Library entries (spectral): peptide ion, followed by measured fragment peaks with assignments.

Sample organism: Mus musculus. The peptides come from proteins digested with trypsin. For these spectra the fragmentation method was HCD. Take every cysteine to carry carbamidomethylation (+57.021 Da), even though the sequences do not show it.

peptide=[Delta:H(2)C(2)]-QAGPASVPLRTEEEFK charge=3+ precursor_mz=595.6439
<peaks>
peak 127.0866 594 = a(1)
peak 129.1022 848 = y(1)-H2O
peak 130.0862 482 = y(1)-NH3
peak 136.0756 491
peak 141.1020 231 = int(PA-CO)
peak 147.1127 685 = y(1)
peak 155.0812 398 = b(1)
peak 159.0918 218
peak 159.1130 156
peak 169.0963 186 = int(PA)
peak 175.1188 460
peak 181.0968 573
peak 187.1440 202
peak 198.1233 704 = a(2)
peak 201.1234 226
peak 209.0910 330 = b(2)-NH3
peak 226.1184 523 = b(2)
peak 229.1190 135
peak 238.1186 149
peak 248.1610 139
peak 266.1150 130 = b(3)-NH3
peak 283.1405 231 = b(3)
peak 294.1804 663 = y(2)
peak 355.0696 164
peak 357.0684 388
peak 363.1651 154 = b(4)-NH3
peak 415.1957 153
peak 501.6001 417 = y(13)+++
peak 501.9316 461 = y(13)+++ 13C
peak 505.8034 439
peak 530.7600 181
peak 550.8385 218
peak 558.7859 179
peak 559.2870 211
peak 574.7990 582 = y(9)++
peak 585.8016 232
peak 586.3006 333
peak 586.7920 176
peak 590.2915 128
peak 624.3336 238 = y(10)++
peak 628.3402 138
peak 661.3293 140
peak 667.8508 787 = y(11)++
peak 674.4089 135
peak 691.3402 155
peak 703.3703 704 = y(12)++
peak 745.4909 259
peak 751.8968 670 = y(13)++
peak 773.4929 195
peak 774.4331 161
peak 780.4049 1000 = y(14)++
peak 791.3991 161
peak 800.4283 131
peak 819.3934 159
peak 827.4819 144
peak 855.4160 306
peak 875.4578 199
peak 889.4385 223
peak 913.5377 154
peak 961.4839 132
peak 1041.5148 170
peak 1116.5470 139
peak 1148.5950 748 = y(9)
peak 1266.6293 219
</peaks>
Confidence: 85%